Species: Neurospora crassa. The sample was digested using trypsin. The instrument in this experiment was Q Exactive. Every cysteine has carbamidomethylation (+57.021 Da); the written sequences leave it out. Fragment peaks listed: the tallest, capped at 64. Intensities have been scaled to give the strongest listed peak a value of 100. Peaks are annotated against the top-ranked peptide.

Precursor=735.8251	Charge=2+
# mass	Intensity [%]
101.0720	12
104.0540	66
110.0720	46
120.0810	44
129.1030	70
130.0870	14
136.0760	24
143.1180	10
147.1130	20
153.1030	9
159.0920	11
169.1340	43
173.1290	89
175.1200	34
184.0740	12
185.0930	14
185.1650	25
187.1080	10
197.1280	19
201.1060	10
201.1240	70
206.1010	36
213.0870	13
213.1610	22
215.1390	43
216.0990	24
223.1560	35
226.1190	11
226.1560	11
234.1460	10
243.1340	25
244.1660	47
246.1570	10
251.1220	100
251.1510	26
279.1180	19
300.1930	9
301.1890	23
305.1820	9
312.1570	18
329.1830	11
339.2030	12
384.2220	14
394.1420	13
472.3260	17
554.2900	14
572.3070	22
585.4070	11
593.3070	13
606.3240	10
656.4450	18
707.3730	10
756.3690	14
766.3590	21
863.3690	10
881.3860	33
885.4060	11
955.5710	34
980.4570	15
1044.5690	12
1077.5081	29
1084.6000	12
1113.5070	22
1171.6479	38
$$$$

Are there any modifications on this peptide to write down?
No modification to report.

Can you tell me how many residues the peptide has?
13 residues.

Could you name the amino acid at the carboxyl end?
Lysine [K].

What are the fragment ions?
y1 147.11 | y2 244.17 | y6 606.32 | y7 766.36 | y8 881.39 | y9 980.46 | y10 1077.51 | b2 279.12 | b3 394.14 | y1-H2O 129.10 | y1-NH3 130.09 | y2-H2O 226.16 | y4-H2O 384.22 | y8-H2O 863.37 | a2 251.12 | int(DPV) 312.16 | M immonium 104.05 | F immonium 120.08

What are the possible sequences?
{"MFDPVDCGFGTPK": "almost certain, 99%"}

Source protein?
DUF255 domain-containing protein (NCU09980, Q7S094), residues 325 to 337.

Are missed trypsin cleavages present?
No missed sites.